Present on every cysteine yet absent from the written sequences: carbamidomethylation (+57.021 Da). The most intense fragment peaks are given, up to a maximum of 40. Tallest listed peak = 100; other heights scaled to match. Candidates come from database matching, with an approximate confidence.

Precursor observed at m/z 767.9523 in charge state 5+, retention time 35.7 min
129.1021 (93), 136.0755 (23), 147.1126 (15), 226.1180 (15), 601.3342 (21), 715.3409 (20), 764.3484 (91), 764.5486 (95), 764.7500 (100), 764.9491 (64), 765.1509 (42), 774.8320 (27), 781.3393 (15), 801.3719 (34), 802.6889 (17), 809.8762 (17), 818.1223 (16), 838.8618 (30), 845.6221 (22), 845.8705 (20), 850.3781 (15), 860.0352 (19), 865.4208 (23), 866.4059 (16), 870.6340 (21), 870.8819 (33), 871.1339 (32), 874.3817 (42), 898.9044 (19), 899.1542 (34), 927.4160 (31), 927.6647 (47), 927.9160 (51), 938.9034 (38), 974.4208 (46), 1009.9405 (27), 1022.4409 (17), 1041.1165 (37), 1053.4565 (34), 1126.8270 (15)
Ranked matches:
- KNLTGSLGGGEDKGDGDKSAAEAQGMSREEYEEYQK as its M+1 isotope (prob. 90%)
Elemental formula: C157H248N46O64S | Bond coverage: 14 of 35 | Protein's organism: Homo sapiens
Peak labels: p-17(5+) 13C2 (764.7500), p-17(5+) 13C (764.5486), y1-18 (129.1021), p-17(5+) (764.3484), p-17(5+) 13C3 (764.9491), y16(2+) (974.4208), y14(2+) (874.3817), y15(2+) (938.9034), y29(3+) (1041.1165), b17(2+) (801.3719), y18(2+) (1053.4565), y13(2+) (838.8618), y17(2+) (1009.9405), y12(2+) (774.8320), immonium Y (136.0755), b18(2+) (865.4208), b6 (601.3342), y23(3+) (860.0352), y21(3+) (802.6889), b2-17 (226.1180), y1 (147.1126), y32(3+) (1126.8270)

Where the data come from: This one is from Homo sapiens. MS2 fragmentation method: HCD.